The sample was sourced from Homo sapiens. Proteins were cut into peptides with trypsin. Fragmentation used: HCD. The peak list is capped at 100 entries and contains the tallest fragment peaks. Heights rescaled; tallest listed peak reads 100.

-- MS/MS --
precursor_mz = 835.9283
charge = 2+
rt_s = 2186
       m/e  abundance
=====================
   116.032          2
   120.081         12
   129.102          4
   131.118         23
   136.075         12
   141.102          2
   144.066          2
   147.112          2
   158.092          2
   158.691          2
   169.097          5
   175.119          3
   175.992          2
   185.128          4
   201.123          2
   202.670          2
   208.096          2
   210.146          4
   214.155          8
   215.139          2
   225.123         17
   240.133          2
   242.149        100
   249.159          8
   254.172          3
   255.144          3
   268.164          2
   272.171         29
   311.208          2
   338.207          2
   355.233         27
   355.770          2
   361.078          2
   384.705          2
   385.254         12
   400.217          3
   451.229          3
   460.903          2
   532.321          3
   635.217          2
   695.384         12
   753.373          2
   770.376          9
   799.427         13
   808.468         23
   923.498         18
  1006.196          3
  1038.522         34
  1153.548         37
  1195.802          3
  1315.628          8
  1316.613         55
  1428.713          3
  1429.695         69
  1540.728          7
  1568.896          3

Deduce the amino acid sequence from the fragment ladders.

The precursor sits at m/z 835.9283 with charge 2+, so the neutral mass is 1669.842 Da.

y ladder from the C-terminus, baseline water + proton = 19.018:
y1 175.119: +156.101 = R
y2 272.171: +97.052 = P
y3 385.254: +113.083 = L/I
y4 532.321: +147.067 = F
y5 695.384: +163.063 = Y
y6 808.468: +113.084 = L/I
y7 923.498: +115.030 = D
y8 1038.522: +115.024 = perhaps D
y9 1153.548: +115.026 = D
y10 1316.613: +163.065 = Y
y11 1429.695: +113.082 = L/I
MH+ exceeds the last y ion by 241.15, corresponding to a gap consistent with L/I + Q

b ladder, starting at 1.007 for a proton, read from the N-terminus:
b2 242.149: +241.142 = a gap consistent with L/I + Q
b3 355.233: +113.084 = L/I

Reading, N- to C-terminus: {241.142}LYD{115.024}DLYFLPR (unresolved stretches are given as masses). Any L could be I.

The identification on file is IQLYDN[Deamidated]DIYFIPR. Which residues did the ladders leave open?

241.142 Da is IQ, whose residues add up to 241.143.
115.024 Da is N[Deamidated], whose residues add up to 115.027.
The whole peptide comes to 1669.835 Da, against 1669.842 measured.

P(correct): 99%
Ion assignments: 120.081 is immonium F; 136.075 is immonium Y; 158.092 is y1-NH3; 175.119 is y1; 214.155 is a2; 225.123 is b2-NH3; 242.149 is b2; 255.144 is y2-NH3; 272.171 is y2; 338.207 is b3-NH3; 355.233 is b3; 385.254 is y3; 532.321 is y4; 695.384 is y5; 770.376 is y12-H2O++; 808.468 is y6; 923.498 is y7; 1038.522 is y8; 1153.548 is y9; 1316.613 is y10; 1429.695 is y11; 1540.728 is y12-NH3